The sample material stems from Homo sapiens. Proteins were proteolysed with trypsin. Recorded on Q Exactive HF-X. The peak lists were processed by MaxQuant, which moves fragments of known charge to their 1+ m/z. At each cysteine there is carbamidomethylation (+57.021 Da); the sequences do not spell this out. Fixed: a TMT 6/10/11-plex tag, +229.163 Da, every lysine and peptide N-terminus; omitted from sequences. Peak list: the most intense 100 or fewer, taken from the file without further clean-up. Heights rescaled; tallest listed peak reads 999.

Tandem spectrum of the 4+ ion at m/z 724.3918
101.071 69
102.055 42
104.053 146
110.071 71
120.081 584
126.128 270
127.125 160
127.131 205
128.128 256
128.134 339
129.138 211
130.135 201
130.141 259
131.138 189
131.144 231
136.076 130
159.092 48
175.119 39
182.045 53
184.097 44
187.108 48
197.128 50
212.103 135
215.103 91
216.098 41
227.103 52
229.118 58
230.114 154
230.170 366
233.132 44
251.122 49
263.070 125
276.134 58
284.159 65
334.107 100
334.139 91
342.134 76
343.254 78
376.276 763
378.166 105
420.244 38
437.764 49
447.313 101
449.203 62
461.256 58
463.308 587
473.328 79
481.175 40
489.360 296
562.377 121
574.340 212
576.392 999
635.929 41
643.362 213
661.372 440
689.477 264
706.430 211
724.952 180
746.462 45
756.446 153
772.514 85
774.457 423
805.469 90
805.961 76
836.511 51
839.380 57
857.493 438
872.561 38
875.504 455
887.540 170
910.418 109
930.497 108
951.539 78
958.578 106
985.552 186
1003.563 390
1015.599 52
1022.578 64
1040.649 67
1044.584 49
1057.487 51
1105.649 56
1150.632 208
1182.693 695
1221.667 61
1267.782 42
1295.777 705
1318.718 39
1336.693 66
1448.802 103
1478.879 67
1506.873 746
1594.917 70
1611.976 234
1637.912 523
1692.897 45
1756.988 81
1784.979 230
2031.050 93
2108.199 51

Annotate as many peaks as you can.
y1 +K	376.276
y2 +S	463.308
y3 +V	562.377
y5 +GS	706.430
b1 +I	343.254
b6	1182.693
b7 +I	1295.777
b9 +PN	1506.873
b10 +M	1637.912
b11 +F	1784.979
b13 +MD	2031.050
a7	1267.782
a9	1478.879
a11	1756.988
int SAG	216.098
int MDS	334.107
int FMDS	481.175
M immonium	104.053
F immonium	120.081
Y immonium	136.076
cleaved tag	230.170
tag reporter	126.128
tag reporter	127.125
tag reporter	127.131
tag reporter	128.128
tag reporter	128.134
tag reporter	129.138
tag reporter	130.135
tag reporter	130.141
tag reporter	131.138
tag reporter	131.144

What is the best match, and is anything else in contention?
* IYFGKDIPNMFMDSAGSVSK: 99%

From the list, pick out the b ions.
b1, b6, b7, b9, b10, b11 and b13.

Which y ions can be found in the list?
y1, y2, y3 and y5.

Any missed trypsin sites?
1 altogether: after K5.

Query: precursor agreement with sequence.
Calculated m/z 724.3904 implies an error of +1.9 ppm.